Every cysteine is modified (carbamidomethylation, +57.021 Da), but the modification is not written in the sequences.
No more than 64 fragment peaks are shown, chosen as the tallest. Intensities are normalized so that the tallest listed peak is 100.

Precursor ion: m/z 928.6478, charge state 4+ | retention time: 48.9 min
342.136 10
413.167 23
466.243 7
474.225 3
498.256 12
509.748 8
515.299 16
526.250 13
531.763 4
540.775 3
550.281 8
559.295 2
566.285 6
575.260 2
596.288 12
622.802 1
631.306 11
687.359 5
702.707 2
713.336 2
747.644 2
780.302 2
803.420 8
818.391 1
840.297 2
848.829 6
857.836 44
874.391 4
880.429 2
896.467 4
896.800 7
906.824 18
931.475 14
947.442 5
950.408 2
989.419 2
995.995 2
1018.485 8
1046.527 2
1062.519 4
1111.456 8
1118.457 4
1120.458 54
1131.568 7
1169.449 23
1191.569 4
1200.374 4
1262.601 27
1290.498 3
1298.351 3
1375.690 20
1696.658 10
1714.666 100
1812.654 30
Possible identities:
1. MLPHAPGVQMQAIPEDAIPEES(ph)GDEDEDDPDKR (0.90)
PTMs: phosphorylation on S22
Formula: C151H236N41O62PS2
Monoisotopic mass: 3710.5754 Da
Mass error: -3.6 ppm
Explained intensity: 69%
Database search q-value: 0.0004
Source protein: Histone deacetylase 1 (HDAC1, Q13547)
Species: Homo sapiens
Measured neutral mass: 3710.562 Da
Explained peaks: 515.299: y4, 874.391: y7, 989.419: y8, 1118.457: y9, 1290.498: y11, 1812.654: y15, 906.824: y15++, 1169.449: y20++, 550.281: b5, 803.420: b8, 931.475: b9, 466.243: b9++, 1062.519: b10, 531.763: b10++, 631.306: b12++, 1714.666: y15-H3PO4, 857.836: y15-H3PO4++, 1120.458: y20-H3PO4++, 622.802: b12-NH3++, 1696.658: b31-NH3++, 413.167: int. PEDA, 526.250: int. PEDAI, 559.295: int. PHAPGV

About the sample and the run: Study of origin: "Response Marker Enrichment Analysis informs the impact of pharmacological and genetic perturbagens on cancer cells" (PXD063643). Sample species: Homo sapiens. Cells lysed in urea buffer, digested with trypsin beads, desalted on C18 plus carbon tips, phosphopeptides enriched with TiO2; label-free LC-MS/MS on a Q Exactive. Conditions of this sample: strain: MV4-11; material: acute myeloid leukaemia cell line cells; health: acute myeloid leukaemia; treatment: cytarabine; dose: 2 µM; time: 2 h; extract: phosphopeptide enrichment (TiO2). Enzyme used for proteolysis: trypsin. Instrument of acquisition: Q Exactive.